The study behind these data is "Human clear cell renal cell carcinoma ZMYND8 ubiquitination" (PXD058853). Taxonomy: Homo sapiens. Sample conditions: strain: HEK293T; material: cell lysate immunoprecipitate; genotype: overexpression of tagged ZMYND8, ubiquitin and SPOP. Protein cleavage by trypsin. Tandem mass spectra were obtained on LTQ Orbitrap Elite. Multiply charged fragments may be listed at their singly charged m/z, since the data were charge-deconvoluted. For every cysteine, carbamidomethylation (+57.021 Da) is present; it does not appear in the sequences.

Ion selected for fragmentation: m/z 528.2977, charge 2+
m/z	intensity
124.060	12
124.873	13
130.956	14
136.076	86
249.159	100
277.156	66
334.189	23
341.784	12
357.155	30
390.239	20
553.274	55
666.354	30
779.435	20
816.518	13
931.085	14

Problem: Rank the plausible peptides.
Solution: {"YLILPVHSN": "99%"}

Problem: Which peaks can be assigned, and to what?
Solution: {"y3": 357.155, "y5": 553.274, "y6": 666.354, "y7": 779.435, "b2": 277.156, "b3": 390.239, "a2": 249.159, "PVH internal": 334.189, "Y immonium": 136.076}

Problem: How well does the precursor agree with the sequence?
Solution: The calculated m/z is 528.2978, so the error is -0.3 ppm.

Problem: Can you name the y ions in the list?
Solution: y3, y5, y6 and y7.